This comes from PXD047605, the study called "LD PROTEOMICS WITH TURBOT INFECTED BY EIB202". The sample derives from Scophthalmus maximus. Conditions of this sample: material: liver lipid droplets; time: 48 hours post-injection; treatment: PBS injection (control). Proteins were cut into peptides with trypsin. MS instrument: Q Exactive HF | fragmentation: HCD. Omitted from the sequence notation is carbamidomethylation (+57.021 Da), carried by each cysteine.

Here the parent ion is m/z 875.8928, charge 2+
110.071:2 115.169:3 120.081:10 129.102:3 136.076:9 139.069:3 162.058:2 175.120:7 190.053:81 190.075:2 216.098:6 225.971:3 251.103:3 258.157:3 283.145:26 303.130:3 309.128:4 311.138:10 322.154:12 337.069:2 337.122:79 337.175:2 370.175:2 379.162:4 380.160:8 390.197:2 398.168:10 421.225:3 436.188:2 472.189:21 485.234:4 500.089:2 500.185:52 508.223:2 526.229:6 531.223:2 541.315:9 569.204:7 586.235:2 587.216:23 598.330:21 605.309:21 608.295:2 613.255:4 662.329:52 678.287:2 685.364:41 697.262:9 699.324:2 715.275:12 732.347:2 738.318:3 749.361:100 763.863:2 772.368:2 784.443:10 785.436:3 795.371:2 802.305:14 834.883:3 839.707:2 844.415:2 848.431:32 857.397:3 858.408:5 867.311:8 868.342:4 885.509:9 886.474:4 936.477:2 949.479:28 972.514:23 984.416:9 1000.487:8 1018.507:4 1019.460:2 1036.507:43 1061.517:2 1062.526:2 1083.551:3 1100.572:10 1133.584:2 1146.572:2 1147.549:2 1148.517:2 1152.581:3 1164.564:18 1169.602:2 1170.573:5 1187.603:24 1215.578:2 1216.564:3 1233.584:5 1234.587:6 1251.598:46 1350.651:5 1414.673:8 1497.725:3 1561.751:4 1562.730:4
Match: (+42.01)-M(+15.99)FYSQSTVSGPSVM(+15.99)R
Probability correct: 99%
Mods: acetylation on the N-terminus, oxidation on M1 and oxidation on M14 | Calculated monoisotopic mass: 1749.7702 Da | Precursor error: +0.5 ppm | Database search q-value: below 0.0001 | Protein match: Keratin 93 (krt94, A0A6A4SY98) | Taxon: Scophthalmus maximus | Residues whose order the peaks leave open: P11-S12
Matched peaks: 175.12 = y1, 322.15 = y2, 421.23 = y3, 605.31 = y5, 662.33 = y6, 749.36 = y7, 848.43 = y8, 949.48 = y9, 1036.51 = y10, 1164.56 = y11, 1251.60 = y12, 1414.67 = y13, 190.05 = b1, 337.12 = b2, 500.19 = b3, 587.22 = b4, 715.28 = b5, 802.31 = b6, 258.16 = y2-CH4SO, 598.33 = y6-CH4SO, 685.36 = y7-CH4SO, 972.51 = y10-CH4SO, 1018.51 = y10-H2O, 1100.57 = y11-CH4SO, 1147.55 = y11-NH3, 1187.60 = y12-CH4SO, 1233.58 = y12-H2O, 1234.59 = y12-NH3, 699.32 = y13-NH3++, 1497.73 = y14-CH4SO, 772.37 = y14-H2O++, 436.19 = b3-CH4SO, 569.20 = b4-H2O, 697.26 = b5-H2O, 984.42 = b8-H2O, 162.06 = a1, 309.13 = a2, 472.19 = a3, 216.10 = internal-SQ, 251.10 = internal-YS, 283.15 = internal-FY-CO, 303.13 = internal-SQS, 311.14 = internal-FY, 379.16 = internal-YSQ, 380.16 = internal-FYS-H2O, 398.17 = internal-FYS, 526.23 = internal-FYSQ, 120.08 = Imm-F, 136.08 = Imm-Y